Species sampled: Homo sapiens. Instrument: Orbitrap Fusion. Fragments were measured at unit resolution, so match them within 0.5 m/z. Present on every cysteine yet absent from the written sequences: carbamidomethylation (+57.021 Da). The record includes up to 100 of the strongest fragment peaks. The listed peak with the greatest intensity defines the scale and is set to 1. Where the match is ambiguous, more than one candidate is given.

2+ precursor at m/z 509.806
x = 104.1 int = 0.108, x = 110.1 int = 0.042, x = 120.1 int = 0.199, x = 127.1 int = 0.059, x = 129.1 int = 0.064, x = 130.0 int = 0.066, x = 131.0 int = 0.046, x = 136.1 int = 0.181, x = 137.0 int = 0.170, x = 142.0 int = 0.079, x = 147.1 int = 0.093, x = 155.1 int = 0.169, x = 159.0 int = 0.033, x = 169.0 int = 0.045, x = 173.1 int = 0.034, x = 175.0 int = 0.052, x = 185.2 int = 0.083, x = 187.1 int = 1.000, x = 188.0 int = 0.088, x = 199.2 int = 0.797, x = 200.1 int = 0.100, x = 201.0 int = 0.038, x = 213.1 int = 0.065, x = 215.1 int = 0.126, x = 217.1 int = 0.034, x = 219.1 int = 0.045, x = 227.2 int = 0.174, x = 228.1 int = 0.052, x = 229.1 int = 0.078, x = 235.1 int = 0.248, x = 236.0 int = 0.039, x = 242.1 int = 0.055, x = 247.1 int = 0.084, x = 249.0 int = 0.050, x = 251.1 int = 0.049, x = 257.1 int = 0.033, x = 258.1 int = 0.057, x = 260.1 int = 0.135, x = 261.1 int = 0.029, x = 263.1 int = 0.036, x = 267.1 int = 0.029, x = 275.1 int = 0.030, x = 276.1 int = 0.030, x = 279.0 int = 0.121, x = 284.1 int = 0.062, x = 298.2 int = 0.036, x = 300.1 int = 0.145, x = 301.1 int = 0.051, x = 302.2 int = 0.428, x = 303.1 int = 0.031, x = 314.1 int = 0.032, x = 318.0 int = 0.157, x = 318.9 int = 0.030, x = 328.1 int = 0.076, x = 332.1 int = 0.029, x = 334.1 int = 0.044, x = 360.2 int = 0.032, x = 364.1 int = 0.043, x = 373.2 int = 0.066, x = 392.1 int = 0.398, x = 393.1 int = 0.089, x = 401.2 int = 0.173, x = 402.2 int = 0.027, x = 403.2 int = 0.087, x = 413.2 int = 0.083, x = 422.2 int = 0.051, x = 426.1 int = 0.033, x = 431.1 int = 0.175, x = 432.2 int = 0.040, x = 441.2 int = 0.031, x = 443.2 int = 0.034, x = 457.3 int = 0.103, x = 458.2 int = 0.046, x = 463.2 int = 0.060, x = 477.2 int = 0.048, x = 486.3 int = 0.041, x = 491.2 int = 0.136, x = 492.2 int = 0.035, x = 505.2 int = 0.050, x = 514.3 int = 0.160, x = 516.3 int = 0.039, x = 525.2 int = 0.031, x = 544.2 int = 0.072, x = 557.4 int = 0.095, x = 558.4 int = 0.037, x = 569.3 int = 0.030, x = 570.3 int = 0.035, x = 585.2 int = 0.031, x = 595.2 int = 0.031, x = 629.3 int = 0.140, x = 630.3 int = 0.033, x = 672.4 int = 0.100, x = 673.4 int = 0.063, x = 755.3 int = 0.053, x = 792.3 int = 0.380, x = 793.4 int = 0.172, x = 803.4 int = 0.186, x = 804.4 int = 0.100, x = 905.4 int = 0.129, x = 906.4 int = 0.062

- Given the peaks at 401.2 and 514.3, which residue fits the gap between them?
  Measured gap 113.1 versus residue mass 113.1: a match to leucine or isoleucine (L/I).

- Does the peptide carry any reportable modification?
  Yes, namely a heavy SILAC label on K8.

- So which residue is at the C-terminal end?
  It is lysine (K).

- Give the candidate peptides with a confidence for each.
  LLYDIVFK(+8.01)
Posterior probability: 0.99

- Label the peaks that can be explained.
  155.1 is y1; 302.2 is y2; 401.2 is y3; 514.3 is y4; 629.3 is y5; 792.3 is y6; 905.4 is y7; 227.2 is b2; 505.2 is b4; 284.1 is y2-H2O; 199.2 is a2; 120.1 is Imm-F; 136.1 is Imm-Y; 402.2 is y3 13C; 630.3 is y5 13C; 793.4 is y6 13C; 906.4 is y7 13C

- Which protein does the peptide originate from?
  Nuclear autoantigen Sp-100 (SP100, P23497), residues 48 to 55.